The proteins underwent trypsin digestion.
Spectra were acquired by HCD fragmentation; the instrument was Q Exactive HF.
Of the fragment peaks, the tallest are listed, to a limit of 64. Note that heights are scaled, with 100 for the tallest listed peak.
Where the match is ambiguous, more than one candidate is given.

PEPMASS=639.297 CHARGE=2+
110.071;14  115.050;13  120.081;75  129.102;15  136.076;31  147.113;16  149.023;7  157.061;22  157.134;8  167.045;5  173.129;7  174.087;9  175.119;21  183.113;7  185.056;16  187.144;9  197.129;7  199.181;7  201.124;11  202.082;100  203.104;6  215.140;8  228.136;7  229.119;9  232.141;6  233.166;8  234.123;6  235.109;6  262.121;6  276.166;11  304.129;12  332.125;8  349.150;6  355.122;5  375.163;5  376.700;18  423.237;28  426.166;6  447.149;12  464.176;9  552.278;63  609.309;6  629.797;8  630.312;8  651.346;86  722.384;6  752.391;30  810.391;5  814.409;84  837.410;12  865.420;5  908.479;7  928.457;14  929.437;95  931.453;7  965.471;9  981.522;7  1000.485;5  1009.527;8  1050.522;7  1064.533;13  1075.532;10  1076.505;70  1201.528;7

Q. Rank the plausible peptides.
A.
  SNFN[+0.9840]YVEFTR (0.99)

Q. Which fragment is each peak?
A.
202.082  b(2)
929.437  y(7)
651.346  y(5)
814.409  y(6)
120.081  immonium F
1076.505  y(8)
552.278  y(4)
136.076  immonium Y
423.237  y(3)
175.119  y(1)
185.056  b(2)-NH3
447.149  b(4)-NH3
276.166  y(2)
201.124  internal-VE-CO
229.119  internal-VE
464.176  b(4)
174.087  a(2)
332.125  b(3)-NH3
262.121  internal-NF
426.166  internal-FN[+0.9840]Y
349.150  b(3)
234.123  internal-NF-CO

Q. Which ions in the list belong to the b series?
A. b2, b3 and b4.

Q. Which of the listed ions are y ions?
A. y1, y2, y3, y4, y5, y6, y7 and y8.

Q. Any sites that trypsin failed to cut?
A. No, none.

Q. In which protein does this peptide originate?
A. EF-hand domain-containing protein (F2P81_021812, A0A6A4S171), residues 211 to 220 (shared; other genes: 2).